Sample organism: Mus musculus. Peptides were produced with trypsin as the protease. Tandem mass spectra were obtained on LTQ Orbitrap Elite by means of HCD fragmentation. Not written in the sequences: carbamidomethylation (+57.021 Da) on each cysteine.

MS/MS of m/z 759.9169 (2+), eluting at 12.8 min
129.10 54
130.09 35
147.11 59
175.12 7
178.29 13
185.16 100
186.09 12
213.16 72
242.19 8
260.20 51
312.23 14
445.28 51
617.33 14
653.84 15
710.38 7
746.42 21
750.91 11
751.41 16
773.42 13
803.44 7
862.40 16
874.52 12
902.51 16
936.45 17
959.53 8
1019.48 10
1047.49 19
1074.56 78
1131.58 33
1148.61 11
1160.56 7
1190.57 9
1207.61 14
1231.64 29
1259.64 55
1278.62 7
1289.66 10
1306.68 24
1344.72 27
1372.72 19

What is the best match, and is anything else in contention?
* VIVYRDGVGDGQLK, 99%

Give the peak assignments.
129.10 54 y1-18
130.09 35 y1-17
147.11 59 y1
175.12 7 ?
178.29 13 ?
185.16 100 a2
186.09 12 int. GQ
213.16 72 b2
242.19 8 y2-18
260.20 51 y2
312.23 14 b3
445.28 51 y4
617.33 14 y6
653.84 15 y12^2
710.38 7 y13^2
746.42 21 b6
750.91 11 precursor-18^2
751.41 16 precursor-17^2
773.42 13 y8
803.44 7 b7
862.40 16 ?
874.52 12 a8
902.51 16 b8
936.45 17 ?
959.53 8 b9
1019.48 10 ?
1047.49 19 ?
1074.56 78 b10
1131.58 33 b11
1148.61 11 ?
1160.56 7 ?
1190.57 9 y11-17
1207.61 14 y11
1231.64 29 a12
1259.64 55 b12
1278.62 7 ?
1289.66 10 y12-17
1306.68 24 y12
1344.72 27 a13
1372.72 19 b13

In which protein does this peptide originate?
Piwi-like protein 1 (Piwil1, Q9JMB7), residues 698 to 711.

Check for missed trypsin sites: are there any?
missed=1; after R5.

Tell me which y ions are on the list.
y1, y2, y4, y6, y8, y11, y12 and y13.

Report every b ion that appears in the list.
b2, b3, b6, b7, b8, b9, b10, b11, b12 and b13.